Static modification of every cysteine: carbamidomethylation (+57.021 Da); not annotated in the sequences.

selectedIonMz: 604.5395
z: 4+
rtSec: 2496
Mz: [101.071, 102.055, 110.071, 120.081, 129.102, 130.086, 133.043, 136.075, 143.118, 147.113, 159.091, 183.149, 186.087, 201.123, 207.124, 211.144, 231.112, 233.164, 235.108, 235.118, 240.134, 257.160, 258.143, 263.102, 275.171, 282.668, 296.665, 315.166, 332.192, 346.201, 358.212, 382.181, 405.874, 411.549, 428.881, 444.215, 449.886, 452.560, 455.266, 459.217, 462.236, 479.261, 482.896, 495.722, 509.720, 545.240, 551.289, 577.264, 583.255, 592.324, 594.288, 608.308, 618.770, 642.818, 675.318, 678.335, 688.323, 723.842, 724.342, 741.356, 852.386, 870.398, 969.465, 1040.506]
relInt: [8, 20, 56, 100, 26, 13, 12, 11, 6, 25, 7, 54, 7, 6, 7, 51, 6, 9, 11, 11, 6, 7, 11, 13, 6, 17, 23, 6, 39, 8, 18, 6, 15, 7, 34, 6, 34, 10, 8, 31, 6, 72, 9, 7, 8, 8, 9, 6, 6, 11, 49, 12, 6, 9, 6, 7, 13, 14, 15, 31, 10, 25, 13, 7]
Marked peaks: 147.113 -> y1 +K, 275.171 -> y2 +Q, 332.192 -> y3 +G, 479.261 -> y4 +F, 240.134 -> y4^2, 594.288 -> y5 +N[+0.9840], 741.356 -> y6 +F, 870.398 -> y7 +E, 969.465 -> y8 +V, 1040.506 -> y9 +A, 211.144 -> b2 +PL, 358.212 -> b3 +F, 455.266 -> b4 +P, 592.324 -> b5 +H, 296.665 -> b5^2, 346.201 -> b6^2 +V, 551.289 -> b9^2 +LCH, 608.308 -> b10^2 +N, 405.874 -> b10^3, 688.323 -> b11^2 +C, 459.217 -> b11^3, 723.842 -> b12^2 +A, 482.896 -> b12^3, 129.102 -> y1-H2O, 130.086 -> y1-NH3, 257.160 -> y2-H2O, 258.143 -> y2-NH3, 315.166 -> y3-NH3, 462.236 -> y4-NH3, 577.264 -> y5-NH3, 852.386 -> y7-H2O, 183.149 -> a2, 186.087 -> int. GQ, 207.124 -> int. PH-CO, 235.108 -> int. FN[+0.9840]-CO, 235.118 -> int. PH, 263.102 -> int. FN[+0.9840], 101.071 -> immonium Q, 102.055 -> immonium E, 110.071 -> immonium H, 120.081 -> immonium F, 133.043 -> immonium C(cam), 724.342 -> b12^2 isotope
Rank 1: PLFPHVLCHNCAVEFN[+0.9840]FGQK (secure, 99%)
Modifications: deamidation on N16
Chemical formula: C110H159N29O29S2
Mass error: -0.5 ppm
Backbone bonds with an ion: 16 of 19
Measured neutral mass: 2414.129 Da

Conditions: Sample origin: Homo sapiens. Experimental condition: run type: fraction series; strain: HCCLM3; material: cells; health: hepatocellular carcinoma; method: Q Exactive, data-dependent LC-MS/MS. Frag. method: HCD.